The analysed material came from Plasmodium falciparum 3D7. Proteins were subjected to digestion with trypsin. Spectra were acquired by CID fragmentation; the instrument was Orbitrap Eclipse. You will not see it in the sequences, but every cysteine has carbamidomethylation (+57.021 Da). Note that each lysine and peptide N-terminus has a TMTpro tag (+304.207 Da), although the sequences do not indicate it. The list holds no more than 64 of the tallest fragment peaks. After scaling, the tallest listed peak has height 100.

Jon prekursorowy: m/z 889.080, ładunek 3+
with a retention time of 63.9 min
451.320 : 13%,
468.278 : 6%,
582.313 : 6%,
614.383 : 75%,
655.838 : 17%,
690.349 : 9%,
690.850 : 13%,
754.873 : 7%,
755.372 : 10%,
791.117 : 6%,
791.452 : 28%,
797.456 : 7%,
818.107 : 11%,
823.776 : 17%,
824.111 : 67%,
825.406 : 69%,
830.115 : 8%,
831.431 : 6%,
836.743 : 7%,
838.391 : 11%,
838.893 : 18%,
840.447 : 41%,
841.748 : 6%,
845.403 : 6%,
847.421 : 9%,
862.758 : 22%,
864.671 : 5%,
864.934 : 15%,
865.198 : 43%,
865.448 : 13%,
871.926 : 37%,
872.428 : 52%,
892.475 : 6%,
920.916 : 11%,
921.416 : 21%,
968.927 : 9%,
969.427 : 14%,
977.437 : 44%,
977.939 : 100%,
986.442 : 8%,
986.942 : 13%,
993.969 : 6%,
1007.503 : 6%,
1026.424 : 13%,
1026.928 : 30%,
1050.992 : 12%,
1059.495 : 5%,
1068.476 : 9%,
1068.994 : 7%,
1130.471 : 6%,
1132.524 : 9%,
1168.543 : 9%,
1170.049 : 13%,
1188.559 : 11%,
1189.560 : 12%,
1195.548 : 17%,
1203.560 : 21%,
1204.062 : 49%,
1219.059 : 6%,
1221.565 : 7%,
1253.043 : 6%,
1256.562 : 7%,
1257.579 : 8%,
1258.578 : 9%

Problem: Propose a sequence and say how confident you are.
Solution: YNNEPHES[Phospho]FRDYDYK
Posterior probability: 0.99

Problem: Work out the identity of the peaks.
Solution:
- 451.320: y1
- 468.278: b1
- 614.383: y2
- 655.838: y7^2
- 690.349: y8-H3PO4^2
- 690.850: y8-H3PO4^2+i
- 754.873: y9-H3PO4^2
- 755.372: y9-H3PO4^2+i
- 825.406: b4
- 838.391: b11-H3PO4^2
- 838.893: b11-H3PO4^2+i
- 871.926: y11-H3PO4^2
- 872.428: y11-H3PO4^2+i
- 892.475: y4
- 920.916: y11^2
- 921.416: y11^2+i
- 977.437: b13-H3PO4^2
- 977.939: b13-H3PO4^2+i
- 1007.503: y5
- 1026.424: b13^2
- 1026.928: b13^2+i
- 1188.559: b7
- 1189.560: b7+i
- 1257.579: b8-H3PO4
- 1258.578: b8-H3PO4+i

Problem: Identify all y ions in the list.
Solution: y1, y2, y4, y5, y7 and y11.

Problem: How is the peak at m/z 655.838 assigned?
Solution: Assignment for m/z 655.838: y7^2, i.e. the last 7 residues (FRDYDYK), charge 2+.

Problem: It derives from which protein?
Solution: Protein serine/threonine kinase-1 (PF3D7_1445400, Q8IL19), residues 101 to 115.